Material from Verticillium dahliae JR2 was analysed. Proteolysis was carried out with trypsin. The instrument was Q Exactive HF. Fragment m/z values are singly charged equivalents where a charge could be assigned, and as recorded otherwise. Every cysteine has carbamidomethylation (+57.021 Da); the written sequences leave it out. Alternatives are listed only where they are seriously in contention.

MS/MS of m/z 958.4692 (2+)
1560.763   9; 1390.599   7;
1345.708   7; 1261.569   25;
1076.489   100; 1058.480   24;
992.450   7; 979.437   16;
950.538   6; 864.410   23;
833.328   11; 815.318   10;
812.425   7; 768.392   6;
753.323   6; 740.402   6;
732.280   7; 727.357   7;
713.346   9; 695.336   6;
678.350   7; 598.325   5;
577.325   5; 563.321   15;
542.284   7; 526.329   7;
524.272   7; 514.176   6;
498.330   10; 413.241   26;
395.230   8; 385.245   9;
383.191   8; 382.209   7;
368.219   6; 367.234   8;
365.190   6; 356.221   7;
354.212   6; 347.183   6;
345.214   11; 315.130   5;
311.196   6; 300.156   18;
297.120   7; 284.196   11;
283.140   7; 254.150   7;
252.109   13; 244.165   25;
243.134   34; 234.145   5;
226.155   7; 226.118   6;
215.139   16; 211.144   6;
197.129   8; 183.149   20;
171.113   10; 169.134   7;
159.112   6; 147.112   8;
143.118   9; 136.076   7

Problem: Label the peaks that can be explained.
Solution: internal LG-CO (143.118), y(1) (147.112), internal LG (171.113), a(2) (215.139), internal QP (226.118), y(2)-H2O (226.155), b(2) (243.134), y(2) (244.165), internal GQP (283.140), internal LGL (284.196), internal EGQ-H2O (297.120), internal ELG (300.156), internal EGQ (315.130), y(3) (345.214), b(3) (356.221), a(4) (385.245), b(4)-H2O (395.230), b(4) (413.241), a(5) (498.330), internal PN(deam)GED (514.176), b(5) (526.329), y(5) (563.321), y(6) (678.350), y(8) (864.410), y(9) (979.437), y(10)-H2O (1058.480), y(10) (1076.489), y(12) (1261.569), y(13) (1390.599)

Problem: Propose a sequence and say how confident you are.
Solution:
1) LELGLEGQPN(deam)GEDFATPK: 99%

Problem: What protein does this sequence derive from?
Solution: ATP phosphoribosyltransferase (BJF96_g2253, A0AA44WNJ2), residues 171 to 188; number of other genes with the same peptide: 1.

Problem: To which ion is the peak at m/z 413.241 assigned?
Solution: m/z 413.241 is labelled b(4), which refers to the first 4 residues (LELG), charge 1+.

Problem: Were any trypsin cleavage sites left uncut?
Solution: No site was missed.

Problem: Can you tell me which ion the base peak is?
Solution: The peak at m/z 1076.489 is the ion y(10), which here means the last 10 residues (PNGEDFATPK), charge 1+.